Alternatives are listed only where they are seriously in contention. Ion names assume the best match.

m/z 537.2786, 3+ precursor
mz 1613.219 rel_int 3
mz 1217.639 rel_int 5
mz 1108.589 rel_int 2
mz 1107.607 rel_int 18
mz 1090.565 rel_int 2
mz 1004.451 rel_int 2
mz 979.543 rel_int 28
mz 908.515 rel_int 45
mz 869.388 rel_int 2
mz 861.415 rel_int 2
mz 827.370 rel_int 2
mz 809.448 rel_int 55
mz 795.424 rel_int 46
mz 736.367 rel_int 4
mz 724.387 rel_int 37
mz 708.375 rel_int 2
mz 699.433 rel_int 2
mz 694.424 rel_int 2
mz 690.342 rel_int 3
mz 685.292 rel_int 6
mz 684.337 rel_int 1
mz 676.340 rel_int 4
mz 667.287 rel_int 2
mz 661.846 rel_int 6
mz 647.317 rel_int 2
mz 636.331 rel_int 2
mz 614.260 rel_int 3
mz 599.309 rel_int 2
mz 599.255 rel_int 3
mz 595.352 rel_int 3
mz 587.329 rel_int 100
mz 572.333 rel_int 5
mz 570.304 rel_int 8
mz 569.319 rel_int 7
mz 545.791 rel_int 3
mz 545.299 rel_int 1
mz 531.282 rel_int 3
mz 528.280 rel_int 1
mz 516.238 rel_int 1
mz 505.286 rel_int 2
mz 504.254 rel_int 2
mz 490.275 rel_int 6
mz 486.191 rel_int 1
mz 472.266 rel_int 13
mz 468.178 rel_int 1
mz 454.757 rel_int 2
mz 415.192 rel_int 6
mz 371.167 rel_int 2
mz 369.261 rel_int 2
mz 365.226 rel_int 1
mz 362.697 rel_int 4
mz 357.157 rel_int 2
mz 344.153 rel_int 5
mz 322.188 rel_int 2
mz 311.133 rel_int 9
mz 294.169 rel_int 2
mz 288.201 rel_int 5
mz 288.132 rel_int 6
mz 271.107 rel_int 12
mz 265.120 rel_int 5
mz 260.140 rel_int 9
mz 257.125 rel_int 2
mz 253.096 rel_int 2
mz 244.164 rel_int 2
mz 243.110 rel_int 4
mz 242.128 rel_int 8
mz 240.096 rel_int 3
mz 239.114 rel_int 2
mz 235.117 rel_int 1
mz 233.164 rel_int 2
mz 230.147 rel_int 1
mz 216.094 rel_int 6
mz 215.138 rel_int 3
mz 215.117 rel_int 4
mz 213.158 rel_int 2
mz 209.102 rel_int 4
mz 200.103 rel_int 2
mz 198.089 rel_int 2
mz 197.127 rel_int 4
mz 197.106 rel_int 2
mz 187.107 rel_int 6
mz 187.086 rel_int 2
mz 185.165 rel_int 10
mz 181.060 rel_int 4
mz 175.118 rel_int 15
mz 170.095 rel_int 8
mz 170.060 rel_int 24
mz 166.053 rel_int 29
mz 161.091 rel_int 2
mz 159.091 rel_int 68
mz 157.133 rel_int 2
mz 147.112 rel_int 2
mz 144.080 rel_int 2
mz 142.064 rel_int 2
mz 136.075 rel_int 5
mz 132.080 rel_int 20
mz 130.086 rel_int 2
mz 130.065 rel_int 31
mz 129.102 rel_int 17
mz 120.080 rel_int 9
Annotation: 175.118 y1, 288.201 y2, 490.275 y3, 587.329 y4, 294.169 y4(2+), 724.387 y5, 362.697 y5(2+), 795.424 y6, 908.515 y7, 454.757 y7(2+), 979.543 y8, 1107.607 y9, 661.846 y11(2+), 288.132 b2, 472.266 y3-18, 569.319 y4-18, 570.304 y4-17, 1090.565 y9-17, 545.791 y9-17(2+), 357.157 b3-18, 486.191 b4-17, 614.260 b5-17, 685.292 b6-17, 260.140 a2, 200.103 int(QA), 209.102 int(AH), 235.117 int(HP), 257.125 int(QQ), 322.188 int(LAH), 344.153 int(SQQ), 415.192 int(SQQA), 159.091 imm W
Peptide call: WTSQQALAHPW(ox)LR (likely)
Observed mass: 1608.814 Da

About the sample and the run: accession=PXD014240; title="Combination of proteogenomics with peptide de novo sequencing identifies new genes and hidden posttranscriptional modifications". The specimen is from Sordaria macrospora. The digest was prepared with trypsin.